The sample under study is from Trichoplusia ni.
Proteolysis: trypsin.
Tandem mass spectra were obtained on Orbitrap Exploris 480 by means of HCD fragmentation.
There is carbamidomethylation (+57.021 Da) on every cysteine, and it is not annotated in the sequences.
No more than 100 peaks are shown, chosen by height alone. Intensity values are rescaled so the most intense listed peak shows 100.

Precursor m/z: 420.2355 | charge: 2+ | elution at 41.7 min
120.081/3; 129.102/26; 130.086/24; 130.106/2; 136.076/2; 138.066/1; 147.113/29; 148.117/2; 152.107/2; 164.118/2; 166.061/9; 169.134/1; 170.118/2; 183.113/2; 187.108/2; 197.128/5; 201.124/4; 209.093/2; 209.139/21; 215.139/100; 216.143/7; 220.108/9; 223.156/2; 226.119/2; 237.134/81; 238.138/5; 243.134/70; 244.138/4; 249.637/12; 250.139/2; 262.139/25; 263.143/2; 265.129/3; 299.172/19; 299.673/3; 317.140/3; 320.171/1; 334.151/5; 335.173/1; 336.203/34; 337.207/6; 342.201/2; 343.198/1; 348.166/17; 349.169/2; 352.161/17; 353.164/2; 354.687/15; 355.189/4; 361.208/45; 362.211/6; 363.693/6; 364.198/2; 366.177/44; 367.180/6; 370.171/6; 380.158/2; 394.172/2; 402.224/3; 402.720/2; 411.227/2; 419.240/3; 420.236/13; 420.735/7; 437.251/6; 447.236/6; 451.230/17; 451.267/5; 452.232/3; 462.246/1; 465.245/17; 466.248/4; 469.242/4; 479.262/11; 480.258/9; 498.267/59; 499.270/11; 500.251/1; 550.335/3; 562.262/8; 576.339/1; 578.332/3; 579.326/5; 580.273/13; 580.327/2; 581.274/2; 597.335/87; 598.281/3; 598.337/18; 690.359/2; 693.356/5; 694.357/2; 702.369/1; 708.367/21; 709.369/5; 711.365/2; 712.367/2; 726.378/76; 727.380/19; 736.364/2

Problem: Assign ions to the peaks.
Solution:
mz,ion
147.113,y1 +K
262.139,y2 +D
361.208,y3 +V
498.267,y4 +H
249.637,y4++
597.335,y5 +V
299.172,y5++
726.378,y6 +E
363.693,y6++
243.134,b2 +LE
342.201,b3 +V
479.262,b4 +H
578.332,b5 +V
693.356,b6 +D
129.102,y1-H2O
130.086,y1-NH3
343.198,y3-H2O
480.258,y4-H2O
579.326,y5-H2O
708.367,y6-H2O
354.687,y6-H2O++
215.139,a2
451.267,a4
550.335,a5
411.227,precursor-H2O++
420.236,precursor++
209.139,VH-CO internal
237.134,VH internal
336.203,VHV internal
348.166,EVH-H2O internal
352.161,HVD internal
366.177,EVH internal
451.230,VHVD internal
465.245,EVHV internal
130.106,y1-H2O isotope
148.117,y1 isotope
216.143,a2 isotope
238.138,VH internal isotope
244.138,b2 isotope
250.139,y4++ isotope
263.143,y2 isotope
299.673,y5++ isotope
337.207,VHV internal isotope
349.169,EVH-H2O internal isotope
353.164,HVD internal isotope
355.189,y6-H2O++ isotope
362.211,y3 isotope
364.198,y6++ isotope
367.180,EVH internal isotope
420.735,precursor++ isotope
452.232,VHVD internal isotope
466.248,EVHV internal isotope
499.270,y4 isotope
580.327,y5-H2O isotope
598.337,y5 isotope
694.357,b6 isotope
709.369,y6-H2O isotope
727.380,y6 isotope

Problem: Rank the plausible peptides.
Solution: LEVHVDK
Probability: 99%
Close rivals: nothing close